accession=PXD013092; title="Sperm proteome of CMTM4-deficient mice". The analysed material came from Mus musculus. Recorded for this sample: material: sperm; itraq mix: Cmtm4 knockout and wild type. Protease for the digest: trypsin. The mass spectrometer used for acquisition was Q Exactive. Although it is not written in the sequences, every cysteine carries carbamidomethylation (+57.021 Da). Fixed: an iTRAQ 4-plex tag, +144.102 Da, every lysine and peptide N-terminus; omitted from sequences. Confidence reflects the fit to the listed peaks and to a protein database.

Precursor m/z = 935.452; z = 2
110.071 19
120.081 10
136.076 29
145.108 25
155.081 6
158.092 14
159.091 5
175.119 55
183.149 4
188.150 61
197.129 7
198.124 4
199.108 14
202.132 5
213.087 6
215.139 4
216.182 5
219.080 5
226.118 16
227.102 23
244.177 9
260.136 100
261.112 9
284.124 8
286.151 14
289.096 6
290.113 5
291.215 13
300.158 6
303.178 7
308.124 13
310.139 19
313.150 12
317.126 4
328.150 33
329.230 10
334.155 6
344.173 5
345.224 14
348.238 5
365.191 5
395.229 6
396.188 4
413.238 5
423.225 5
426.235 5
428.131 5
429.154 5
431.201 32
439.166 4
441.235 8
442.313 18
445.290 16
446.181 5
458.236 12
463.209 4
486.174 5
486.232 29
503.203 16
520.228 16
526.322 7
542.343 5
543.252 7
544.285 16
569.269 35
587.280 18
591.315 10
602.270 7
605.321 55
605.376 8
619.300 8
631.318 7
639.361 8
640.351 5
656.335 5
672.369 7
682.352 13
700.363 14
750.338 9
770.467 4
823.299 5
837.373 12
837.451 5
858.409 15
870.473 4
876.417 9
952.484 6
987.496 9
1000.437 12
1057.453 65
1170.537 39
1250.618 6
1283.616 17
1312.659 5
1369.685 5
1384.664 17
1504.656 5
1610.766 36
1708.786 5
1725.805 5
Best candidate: DPETLLGYSMVGCQR (firm, 99%)
Elemental formula: C76[13C]3H128N21[15N]O26S2; Backbone bonds with an ion: 13 of 14; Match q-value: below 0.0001; Protein's organism: Mus musculus
What each peak is:
| m/z | ion |
|---|---|
| 260.14 | b1 |
| 1057.45 | y9 |
| 175.12 | y1 |
| 1170.54 | y10 |
| 1610.77 | y14 |
| 569.27 | b4-H2O |
| 328.15 | int PET |
| 486.23 | b3 |
| 136.08 | Y immonium |
| 145.11 | cleaved tag |
| 227.10 | int PE |
| 310.14 | int PET-H2O |
| 587.28 | b4 |
| 1283.62 | y11 |
| 1384.66 | y12 |
| 520.23 | y4 |
| 503.20 | y4-NH3 |
| 286.15 | y2-NH3 |
| 700.36 | b5 |
| 158.09 | y1-NH3 |
| 199.11 | int PE-CO |
| 682.35 | b5-H2O |
| 308.12 | int GYS |
| 837.37 | y7 |
| 1000.44 | y8 |
| 458.24 | a3 |
| 750.34 | y6 |
| 619.30 | y5 |
| 441.24 | int PETL |
| 602.27 | y5-NH3 |
| 197.13 | int TL-H2O |
| 672.37 | a5 |
| 303.18 | y2 |
| 289.10 | int CQ |
| 290.11 | int GYS-H2O |
| 446.18 | y3-NH3 |
| 219.08 | int SM |
| 870.47 | b7 |
| 463.21 | y3 |
| 215.14 | int TL |
| 439.17 | int GYSM |
| 317.13 | int VGC |